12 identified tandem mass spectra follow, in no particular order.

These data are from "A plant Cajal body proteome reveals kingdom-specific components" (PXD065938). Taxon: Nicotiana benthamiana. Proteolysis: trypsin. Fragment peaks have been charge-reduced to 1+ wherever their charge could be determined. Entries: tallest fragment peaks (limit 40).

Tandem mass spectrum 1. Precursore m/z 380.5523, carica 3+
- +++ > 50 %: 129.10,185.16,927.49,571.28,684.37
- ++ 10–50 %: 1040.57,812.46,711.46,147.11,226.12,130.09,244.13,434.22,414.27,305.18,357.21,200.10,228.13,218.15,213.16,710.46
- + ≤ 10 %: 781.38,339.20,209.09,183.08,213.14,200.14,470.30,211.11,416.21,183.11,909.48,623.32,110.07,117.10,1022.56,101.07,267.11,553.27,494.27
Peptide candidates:
1. VIDKIHESAK (99%)
Matched peaks: y1 147.11, y2 218.15, y3 305.18, y4 434.22, y5 571.28, y6 684.37, y7 812.46, y8 927.49, y9 1040.57, b2 213.16, y1-H2O 129.10, y1-NH3 130.09, y2-H2O 200.14, y4-H2O 416.21, y5-H2O 553.27, y8-H2O 909.48, y9-H2O 1022.56, a2 185.16, int. DK 244.13, int. HE 267.11, int. IDK 357.21, int. IDKI 470.30, int. DKIH 494.27, imm H 110.07

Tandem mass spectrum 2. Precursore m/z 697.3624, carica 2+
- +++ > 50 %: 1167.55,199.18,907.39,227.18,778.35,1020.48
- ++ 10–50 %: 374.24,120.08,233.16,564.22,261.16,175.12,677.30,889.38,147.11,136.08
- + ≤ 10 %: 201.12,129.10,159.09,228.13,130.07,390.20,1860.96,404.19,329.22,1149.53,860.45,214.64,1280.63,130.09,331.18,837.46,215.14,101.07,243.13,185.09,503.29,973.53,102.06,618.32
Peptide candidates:
1. IIFLETIC(+57.02)NDR (99%)
Matched peaks: y1 175.12, y3 404.19, y4 564.22, y5 677.30, y6 778.35, y7 907.39, y8 1020.48, y9 1167.55, y10 1280.63, b2 227.18, b3 374.24, y7-H2O 889.38, y9-H2O 1149.53, a2 199.18, int. TI 215.14, int. IF-CO 233.16, int. LE 243.13, int. IF 261.16, int. FLE 390.20, int. IFLE 503.29, imm E 102.06, imm F 120.08

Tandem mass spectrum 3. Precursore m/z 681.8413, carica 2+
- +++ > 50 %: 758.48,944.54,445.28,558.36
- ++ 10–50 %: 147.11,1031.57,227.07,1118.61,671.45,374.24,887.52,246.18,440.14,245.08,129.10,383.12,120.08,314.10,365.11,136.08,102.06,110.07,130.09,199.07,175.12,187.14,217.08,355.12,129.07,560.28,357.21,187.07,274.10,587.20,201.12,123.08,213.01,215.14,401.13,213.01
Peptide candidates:
1. EDSSGESLLAQVK (99%)
Matched peaks: y1 147.11, y2 246.18, y3 374.24, y4 445.28, y5 558.36, y6 671.45, y7 758.48, y8 887.52, y9 944.54, y10 1031.57, y11 1118.61, b2 245.08, y1-H2O 129.10, y1-NH3 130.09, y3-NH3 357.21, b2-H2O 227.07, b3-H2O 314.10, b4-H2O 401.13, b6-H2O 587.20, a1 102.06, a2 217.08, int. GE 187.07, int. SL 201.12, int. SGE 274.10

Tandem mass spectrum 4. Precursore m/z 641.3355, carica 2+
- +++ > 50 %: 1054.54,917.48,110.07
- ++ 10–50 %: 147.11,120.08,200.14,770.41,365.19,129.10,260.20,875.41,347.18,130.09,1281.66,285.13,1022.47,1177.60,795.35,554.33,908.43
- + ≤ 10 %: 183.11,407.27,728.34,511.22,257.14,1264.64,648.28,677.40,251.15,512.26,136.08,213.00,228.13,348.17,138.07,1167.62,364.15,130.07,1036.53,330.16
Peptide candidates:
1. NLHFSEFFLK (99%)
Matched peaks: y1 147.11, y2 260.20, y3 407.27, y4 554.33, y6 770.41, y7 917.48, y8 1054.54, y9 1167.62, b2 228.13, b3 365.19, b4 512.26, b6 728.34, b7 875.41, b8 1022.47, y1-H2O 129.10, y1-NH3 130.09, y8-H2O 1036.53, b3-H2O 347.18, b3-NH3 348.17, a2 200.14, prec 1281.66, int. LH 251.15, int. HF-CO 257.14, int. HF 285.13, int. FSE 364.15, int. FSEF 511.22, imm H 110.07, imm F 120.08

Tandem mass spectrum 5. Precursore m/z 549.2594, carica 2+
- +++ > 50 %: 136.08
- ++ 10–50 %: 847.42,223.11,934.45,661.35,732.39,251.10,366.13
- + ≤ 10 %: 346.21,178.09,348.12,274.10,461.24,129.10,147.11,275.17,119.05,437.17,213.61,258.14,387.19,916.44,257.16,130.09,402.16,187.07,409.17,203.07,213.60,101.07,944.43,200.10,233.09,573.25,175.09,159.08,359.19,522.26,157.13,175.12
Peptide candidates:
1. YSDALSDAQK (99%)
Matched peaks: y1 147.11, y2 275.17, y3 346.21, y4 461.24, y6 661.35, y7 732.39, y8 847.42, y9 934.45, b2 251.10, b3 366.13, b4 437.17, y1-H2O 129.10, y1-NH3 130.09, y2-H2O 257.16, y2-NH3 258.14, y9-H2O 916.44, b2-H2O 233.09, b3-H2O 348.12, a2 223.11, a4 409.17, int. DA-CO 159.08, int. DA 187.07, int. AQ 200.10, int. SD 203.07, int. SDA 274.10, int. SDAL 387.19, int. SDAQ 402.16, imm Q 101.07, imm Y 136.08

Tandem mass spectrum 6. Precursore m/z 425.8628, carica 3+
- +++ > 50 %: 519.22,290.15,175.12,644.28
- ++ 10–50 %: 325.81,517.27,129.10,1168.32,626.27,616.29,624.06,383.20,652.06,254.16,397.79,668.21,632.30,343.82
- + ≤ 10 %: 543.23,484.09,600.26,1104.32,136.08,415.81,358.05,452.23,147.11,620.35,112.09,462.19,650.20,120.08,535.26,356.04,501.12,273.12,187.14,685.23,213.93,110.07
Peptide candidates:
1. RPEC(+57.02)TLGGDDR (99%)
Matched peaks: y1 175.12, y2 290.15, y4 462.19, y5 519.22, y6 632.30, b2 254.16, b3 383.20, b4 543.23, b5 644.28, y2-NH3 273.12, b5-H2O 626.27, a5 616.29, imm R-NH3 112.09

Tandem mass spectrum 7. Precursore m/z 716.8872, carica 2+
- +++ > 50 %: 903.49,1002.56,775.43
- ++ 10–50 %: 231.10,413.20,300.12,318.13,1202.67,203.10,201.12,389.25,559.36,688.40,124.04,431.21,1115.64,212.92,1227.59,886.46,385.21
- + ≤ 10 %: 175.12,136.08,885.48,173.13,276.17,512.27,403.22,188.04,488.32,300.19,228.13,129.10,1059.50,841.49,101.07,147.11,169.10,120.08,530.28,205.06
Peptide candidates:
1. TESLVQSEAVLTR (99%)
Matched peaks: y1 175.12, y2 276.17, y3 389.25, y4 488.32, y5 559.36, y6 688.40, y7 775.43, y8 903.49, y9 1002.56, y10 1115.64, y11 1202.67, b2 231.10, b3 318.13, b4 431.21, b5 530.28, y8-H2O 885.48, y8-NH3 886.46, b3-H2O 300.12, b4-H2O 413.20, b5-H2O 512.27, a2 203.10, a4 403.22, int. SL-CO 173.13, int. SL 201.12, int. VQ 228.13, int. SLV 300.19, imm Q 101.07

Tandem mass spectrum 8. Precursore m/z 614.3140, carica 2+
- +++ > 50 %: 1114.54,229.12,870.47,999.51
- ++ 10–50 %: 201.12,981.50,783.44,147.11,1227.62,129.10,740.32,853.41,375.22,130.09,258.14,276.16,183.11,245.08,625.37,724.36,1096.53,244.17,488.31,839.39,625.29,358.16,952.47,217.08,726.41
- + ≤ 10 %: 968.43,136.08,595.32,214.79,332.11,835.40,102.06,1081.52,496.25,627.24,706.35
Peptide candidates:
1. IDESGTHIVEK (99%)
Matched peaks: y1 147.11, y2 276.16, y3 375.22, y4 488.31, y5 625.37, y6 726.41, y7 783.44, y8 870.47, y9 999.51, y10 1114.54, b2 229.12, b3 358.16, b7 740.32, b8 853.41, b9 952.47, b10 1081.52, y1-H2O 129.10, y1-NH3 130.09, y2-H2O 258.14, y9-H2O 981.50, y10-H2O 1096.53, b8-H2O 835.40, a2 201.12, prec 1227.62, int. ES 217.08, int. DE 245.08, int. DES 332.11, imm E 102.06

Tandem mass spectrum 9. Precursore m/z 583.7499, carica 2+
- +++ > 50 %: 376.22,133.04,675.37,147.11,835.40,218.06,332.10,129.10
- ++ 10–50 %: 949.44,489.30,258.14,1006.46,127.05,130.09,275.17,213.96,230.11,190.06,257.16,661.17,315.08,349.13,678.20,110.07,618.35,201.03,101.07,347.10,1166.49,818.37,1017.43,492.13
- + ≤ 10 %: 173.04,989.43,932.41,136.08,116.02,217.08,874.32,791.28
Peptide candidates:
1. C(+57.02)GNC(+57.02)GEITQK (99%)
Matched peaks: y1 147.11, y2 275.17, y3 376.22, y4 489.30, y5 618.35, y6 675.37, y7 835.40, y8 949.44, y9 1006.46, b2 218.06, b3 332.10, b4 492.13, b6 678.20, b7 791.28, y1-H2O 129.10, y1-NH3 130.09, y2-H2O 257.16, y2-NH3 258.14, y7-NH3 818.37, y8-NH3 932.41, y9-NH3 989.43, b3-NH3 315.08, b6-NH3 661.17, b8-H2O 874.32, a1 133.04, a2 190.06, prec 1166.49, int. TQ 230.11, int. C(+57.02)GE 347.10, imm Q 101.07

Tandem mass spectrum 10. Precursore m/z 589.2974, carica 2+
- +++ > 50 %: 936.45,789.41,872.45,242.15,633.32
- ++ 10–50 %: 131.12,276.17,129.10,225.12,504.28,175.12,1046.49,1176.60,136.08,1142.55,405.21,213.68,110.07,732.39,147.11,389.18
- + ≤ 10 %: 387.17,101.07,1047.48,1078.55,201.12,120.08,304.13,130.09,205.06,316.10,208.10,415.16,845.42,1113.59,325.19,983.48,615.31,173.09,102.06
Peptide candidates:
1. LQM(+15.99)GVEVETR (99%)
Matched peaks: y1 175.12, y2 276.17, y3 405.21, y4 504.28, y5 633.32, y6 732.39, y7 789.41, y8 936.45, b2 242.15, b3 389.18, y5-H2O 615.31, y8-CH4SO 872.45, y9-H2O 1046.49, y9-NH3 1047.48, b2-NH3 225.12, b3-CH4SO 325.19, int. M(+15.99)G 205.06, int. M(+15.99)GV 304.13, imm Q 101.07, imm E 102.06

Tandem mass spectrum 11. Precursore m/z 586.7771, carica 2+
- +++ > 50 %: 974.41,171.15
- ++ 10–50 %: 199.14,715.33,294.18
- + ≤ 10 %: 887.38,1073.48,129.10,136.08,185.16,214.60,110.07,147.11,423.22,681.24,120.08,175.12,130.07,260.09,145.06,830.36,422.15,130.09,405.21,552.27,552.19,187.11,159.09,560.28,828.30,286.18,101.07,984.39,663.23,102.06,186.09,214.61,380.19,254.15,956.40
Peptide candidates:
1. VVSGDYEEFK (99%)
Matched peaks: y1 147.11, y2 294.18, y3 423.22, y4 552.27, y5 715.33, y6 830.36, y7 887.38, y8 974.41, y9 1073.48, b2 199.14, b3 286.18, y1-H2O 129.10, y1-NH3 130.09, y3-H2O 405.21, y8-H2O 956.40, a2 171.15, int. SG 145.06, int. VS 187.11, int. SGD 260.09, int. YEE 422.15, imm E 102.06, imm F 120.08, imm Y 136.08

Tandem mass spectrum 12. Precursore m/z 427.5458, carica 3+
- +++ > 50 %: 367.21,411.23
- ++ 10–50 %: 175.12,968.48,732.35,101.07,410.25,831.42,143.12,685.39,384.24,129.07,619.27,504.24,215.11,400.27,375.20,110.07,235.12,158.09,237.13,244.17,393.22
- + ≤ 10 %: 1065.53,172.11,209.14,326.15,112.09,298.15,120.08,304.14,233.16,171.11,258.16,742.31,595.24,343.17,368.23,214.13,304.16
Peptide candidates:
1. GASPHVLDEAER (99%)
Matched peaks: y1 175.12, y2 304.16, y3 375.20, y4 504.24, y5 619.27, y6 732.35, y7 831.42, y8 968.48, y9 1065.53, b2 129.07, y1-NH3 158.09, a2 101.07, imm H 110.07, imm R-NH3 112.09